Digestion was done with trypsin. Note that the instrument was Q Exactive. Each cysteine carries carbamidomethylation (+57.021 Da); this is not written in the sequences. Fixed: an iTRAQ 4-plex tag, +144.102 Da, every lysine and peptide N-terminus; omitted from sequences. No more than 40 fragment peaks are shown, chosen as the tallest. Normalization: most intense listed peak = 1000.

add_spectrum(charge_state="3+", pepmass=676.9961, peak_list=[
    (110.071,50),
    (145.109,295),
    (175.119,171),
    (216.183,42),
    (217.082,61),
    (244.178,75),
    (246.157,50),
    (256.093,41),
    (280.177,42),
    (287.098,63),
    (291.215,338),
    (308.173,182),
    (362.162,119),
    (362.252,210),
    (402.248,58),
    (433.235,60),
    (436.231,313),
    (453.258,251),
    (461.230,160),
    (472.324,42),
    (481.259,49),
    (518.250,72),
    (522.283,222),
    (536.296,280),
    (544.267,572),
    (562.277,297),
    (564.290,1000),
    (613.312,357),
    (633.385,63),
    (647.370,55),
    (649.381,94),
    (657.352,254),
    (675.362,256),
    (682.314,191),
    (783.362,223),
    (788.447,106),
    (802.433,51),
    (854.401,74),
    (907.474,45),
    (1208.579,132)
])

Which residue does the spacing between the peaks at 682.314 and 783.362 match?
They sit 101.048 apart, and that matches threonine (T) (residue mass 101.048).

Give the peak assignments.
m/z 291.215: y1
m/z 362.252: y2
m/z 522.283: y3
m/z 682.314: y4
m/z 783.362: y5
m/z 854.401: y6
m/z 362.162: b2
m/z 461.230: b3
m/z 562.277: b4
m/z 675.362: b5
m/z 788.447: b6
m/z 544.267: b4-H2O
m/z 657.352: b5-H2O
m/z 433.235: a3
m/z 647.370: a5
m/z 217.082: int(DT)
m/z 287.098: int(GGGD)
m/z 145.109: whole tag

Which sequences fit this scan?
GCVTIIGGGDTATCCAK
Estimated confidence: 99%
Lower-ranked matches: none close

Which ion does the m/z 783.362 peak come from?
m/z 783.362 represents y5, namely the last 5 residues (TCCAK), charge 1+.

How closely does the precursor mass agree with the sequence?
The calculated m/z is 676.9967, so the error is -0.9 ppm.

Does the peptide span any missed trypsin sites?
Zero missed sites.